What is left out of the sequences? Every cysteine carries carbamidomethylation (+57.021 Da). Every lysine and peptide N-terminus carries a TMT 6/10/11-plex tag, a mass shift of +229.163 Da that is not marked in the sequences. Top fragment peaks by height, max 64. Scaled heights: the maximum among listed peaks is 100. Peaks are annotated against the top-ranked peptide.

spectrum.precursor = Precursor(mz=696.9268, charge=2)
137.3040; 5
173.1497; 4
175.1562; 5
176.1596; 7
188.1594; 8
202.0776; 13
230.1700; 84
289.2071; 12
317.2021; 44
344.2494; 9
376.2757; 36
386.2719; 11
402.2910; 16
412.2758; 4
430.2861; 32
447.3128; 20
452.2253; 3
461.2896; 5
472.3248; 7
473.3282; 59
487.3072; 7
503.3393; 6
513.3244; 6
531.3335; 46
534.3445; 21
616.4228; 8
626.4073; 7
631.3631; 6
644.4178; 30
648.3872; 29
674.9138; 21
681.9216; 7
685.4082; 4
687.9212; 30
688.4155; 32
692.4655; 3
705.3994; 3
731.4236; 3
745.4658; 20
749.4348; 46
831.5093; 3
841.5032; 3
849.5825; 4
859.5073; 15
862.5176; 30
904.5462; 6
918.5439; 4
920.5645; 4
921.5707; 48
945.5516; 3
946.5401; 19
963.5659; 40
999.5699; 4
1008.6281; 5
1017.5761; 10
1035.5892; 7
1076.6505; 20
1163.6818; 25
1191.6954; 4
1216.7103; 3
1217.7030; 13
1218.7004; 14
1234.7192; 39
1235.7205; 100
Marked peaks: whole tag at 230.1700; a1 at 289.2071; b1 at 317.2021; y1 at 376.2757; a2 at 402.2910; b2-H2O at 412.2758; b2 at 430.2861; y2 at 447.3128; a3 at 503.3393; b3-H2O at 513.3244; b3 at 531.3335; y3 at 534.3445; a4 at 616.4228; b4-H2O at 626.4073; y4-NH3 at 631.3631; b4 at 644.4178; y4 at 648.3872; p-H2O²⁺ at 687.9212; p-NH3²⁺ at 688.4155; y5-H2O at 731.4236; b5 at 745.4658; y5 at 749.4348; a6 at 831.5093; b6-H2O at 841.5032; b6 at 859.5073; y6 at 862.5176; a7 at 918.5439; y7-H2O at 945.5516; b7 at 946.5401; y7 at 963.5659; b8-H2O at 999.5699; b8 at 1017.5761; y8 at 1076.6505
Shortlist:
1) SLTLTNSAK (high, 99%)
Modified residues: only the fixed ones
Chemical formula: C55[13C]8H111N13[15N]2O19
Precursor mass error: +0.1 ppm
Protein: Uncharacterized protein (EU348_05815, A0A411DK34)
Order not fixed by the main ion series: none

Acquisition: Biological source: Chryseobacterium sp. P567. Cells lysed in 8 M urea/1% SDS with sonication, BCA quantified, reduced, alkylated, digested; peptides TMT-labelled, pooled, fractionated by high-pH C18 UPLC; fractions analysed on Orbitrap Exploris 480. Conditions of this sample: strain: WX1; material: cells; time: 24 h; medium: doxycycline degradation medium. The proteins had been digested by trypsin. Instrument: Orbitrap Exploris 480, HCD.